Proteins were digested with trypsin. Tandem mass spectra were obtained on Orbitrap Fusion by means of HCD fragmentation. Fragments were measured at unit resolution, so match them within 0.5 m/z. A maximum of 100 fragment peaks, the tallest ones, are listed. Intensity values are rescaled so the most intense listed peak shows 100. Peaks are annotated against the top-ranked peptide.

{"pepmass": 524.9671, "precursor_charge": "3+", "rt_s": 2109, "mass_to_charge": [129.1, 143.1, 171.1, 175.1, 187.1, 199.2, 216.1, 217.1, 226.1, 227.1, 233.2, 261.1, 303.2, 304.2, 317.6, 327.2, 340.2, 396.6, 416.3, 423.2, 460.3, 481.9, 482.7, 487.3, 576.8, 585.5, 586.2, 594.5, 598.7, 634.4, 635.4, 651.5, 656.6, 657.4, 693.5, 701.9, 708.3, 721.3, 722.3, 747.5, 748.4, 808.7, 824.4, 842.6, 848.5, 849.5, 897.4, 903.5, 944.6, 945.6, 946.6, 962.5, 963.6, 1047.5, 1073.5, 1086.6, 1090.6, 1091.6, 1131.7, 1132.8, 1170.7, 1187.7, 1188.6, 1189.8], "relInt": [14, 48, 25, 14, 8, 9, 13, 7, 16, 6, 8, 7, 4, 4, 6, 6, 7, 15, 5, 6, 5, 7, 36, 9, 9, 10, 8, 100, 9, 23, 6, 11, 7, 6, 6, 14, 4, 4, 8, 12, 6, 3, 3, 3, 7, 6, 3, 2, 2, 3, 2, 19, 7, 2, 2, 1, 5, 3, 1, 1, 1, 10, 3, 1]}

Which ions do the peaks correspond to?
a2 = 143.1; b2 = 171.1; y1 = 175.1; y2 = 303.2; y5(2+) = 317.6; y10(3+) = 396.6; y3 = 416.3; y8(2+) = 481.9; y4 = 487.3; y10-H2O(2+) = 585.5; y10(2+) = 594.5; y5 = 634.4; y5 13C = 635.4; y11(2+) = 651.5; y12(2+) = 701.9; b7-NH3 = 708.3; y6 = 747.5; y6 13C = 748.4; y7 = 848.5; y8 = 962.5; y8 13C = 963.6; b10 = 1086.6; y9 = 1090.6; y9 13C = 1091.6; y10 = 1187.7; y10 13C = 1188.6

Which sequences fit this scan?
AVTNPQNTLFAIKR, probability 99%

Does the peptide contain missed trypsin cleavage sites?
Yes; the enzyme missed 1, after K13.